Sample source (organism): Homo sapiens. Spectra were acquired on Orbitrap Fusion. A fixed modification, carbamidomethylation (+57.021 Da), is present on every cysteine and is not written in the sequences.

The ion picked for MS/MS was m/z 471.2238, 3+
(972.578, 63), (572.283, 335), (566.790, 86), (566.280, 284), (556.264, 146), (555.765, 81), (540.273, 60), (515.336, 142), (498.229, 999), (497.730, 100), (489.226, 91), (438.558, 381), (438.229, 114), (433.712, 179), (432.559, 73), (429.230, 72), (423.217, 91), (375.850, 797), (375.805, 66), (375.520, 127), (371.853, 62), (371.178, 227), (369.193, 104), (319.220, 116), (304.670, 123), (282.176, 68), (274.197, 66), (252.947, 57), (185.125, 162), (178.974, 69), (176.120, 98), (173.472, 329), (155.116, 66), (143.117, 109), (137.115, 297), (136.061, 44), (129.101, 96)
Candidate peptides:
1. S(+79.97)LK(+8.01)EEEQER(+10.01)R(+10.01) (0.99)
PTMs: phosphorylation on S1, a heavy SILAC label on K3, a heavy SILAC label on R9 and a heavy SILAC label on R10
Chemical formula: C34[13C]18H91N8[15N]10O24P
Theoretical neutral mass: 1410.6499 Da
Error: -0.2 ppm
Cleavages seen: 7 of 9
Species: Homo sapiens
Precursor neutral mass: 1410.650 Da
Stretches of unproven order: S1-L2, Q7-E8
Assignments: {"y7++": 498.229, "p-H3PO4+++": 438.558, "y8++": 566.280, "y6++": 433.712, "y1": 185.125, "y4++": 304.670, "b3-H3PO4": 319.220, "y5++": 369.193, "y2++": 176.120, "y7-H2O++": 489.226, "y8++ M+1": 566.790}